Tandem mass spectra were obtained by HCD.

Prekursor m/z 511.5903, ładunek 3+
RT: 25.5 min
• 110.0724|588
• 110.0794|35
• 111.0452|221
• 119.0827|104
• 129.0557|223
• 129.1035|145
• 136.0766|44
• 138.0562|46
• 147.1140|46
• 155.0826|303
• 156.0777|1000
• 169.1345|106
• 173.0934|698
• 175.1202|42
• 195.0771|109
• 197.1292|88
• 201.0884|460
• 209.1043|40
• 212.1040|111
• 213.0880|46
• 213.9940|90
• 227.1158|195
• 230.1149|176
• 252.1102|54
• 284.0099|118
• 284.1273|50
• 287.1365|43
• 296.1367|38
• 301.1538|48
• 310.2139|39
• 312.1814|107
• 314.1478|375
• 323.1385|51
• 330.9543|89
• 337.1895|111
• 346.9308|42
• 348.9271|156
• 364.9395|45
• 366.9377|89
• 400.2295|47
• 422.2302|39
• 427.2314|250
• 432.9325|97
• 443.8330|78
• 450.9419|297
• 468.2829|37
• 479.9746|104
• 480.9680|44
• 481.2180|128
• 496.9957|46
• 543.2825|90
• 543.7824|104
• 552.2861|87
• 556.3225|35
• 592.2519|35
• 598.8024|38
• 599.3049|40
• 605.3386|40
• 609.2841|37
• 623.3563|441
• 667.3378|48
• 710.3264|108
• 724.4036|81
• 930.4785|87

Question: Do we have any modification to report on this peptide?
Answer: No reportable modification.

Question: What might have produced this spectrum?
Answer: AETQGANHTPVISAH
P(correct): 0.99
Lower-ranked matches: none found

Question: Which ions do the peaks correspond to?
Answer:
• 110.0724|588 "imm H"
• 110.0794|35 "?"
• 111.0452|221 "?"
• 119.0827|104 "?"
• 129.0557|223 "?"
• 129.1035|145 "?"
• 136.0766|44 "?"
• 138.0562|46 "?"
• 147.1140|46 "?"
• 155.0826|303 "?"
• 156.0777|1000 "y1"
• 169.1345|106 "int. PV-CO"
• 173.0934|698 "a2"
• 175.1202|42 "?"
• 195.0771|109 "?"
• 197.1292|88 "int. PV"
• 201.0884|460 "b2"
• 209.1043|40 "y2-H2O"
• 212.1040|111 "int. TQ-H2O"
• 213.0880|46 "?"
• 213.9940|90 "?"
• 227.1158|195 "y2"
• 230.1149|176 "int. TQ"
• 252.1102|54 "int. NH"
• 284.0099|118 "?"
• 284.1273|50 "b3-H2O"
• 287.1365|43 "int. TQG"
• 296.1367|38 "y3-H2O"
• 301.1538|48 "?"
• 310.2139|39 "int. PVI"
• 312.1814|107 "y6++"
• 314.1478|375 "y3"
• 323.1385|51 "?"
• 330.9543|89 "?"
• 337.1895|111 "?"
• 346.9308|42 "?"
• 348.9271|156 "?"
• 364.9395|45 "?"
• 366.9377|89 "?"
• 400.2295|47 "?"
• 422.2302|39 "y8-H2O++"
• 427.2314|250 "y4"
• 432.9325|97 "?"
• 443.8330|78 "?"
• 450.9419|297 "?"
• 468.2829|37 "int. PVISA"
• 479.9746|104 "?"
• 480.9680|44 "?"
• 481.2180|128 "?"
• 496.9957|46 "?"
• 543.2825|90 "y11-H2O++"
• 543.7824|104 "y11-H2O++ M+1"
• 552.2861|87 "y11++"
• 556.3225|35 "?"
• 592.2519|35 "?"
• 598.8024|38 "?"
• 599.3049|40 "?"
• 605.3386|40 "y6-H2O"
• 609.2841|37 "?"
• 623.3563|441 "y6"
• 667.3378|48 "?"
• 710.3264|108 "?"
• 724.4036|81 "y7"
• 930.4785|87 "?"

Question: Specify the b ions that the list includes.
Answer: b2.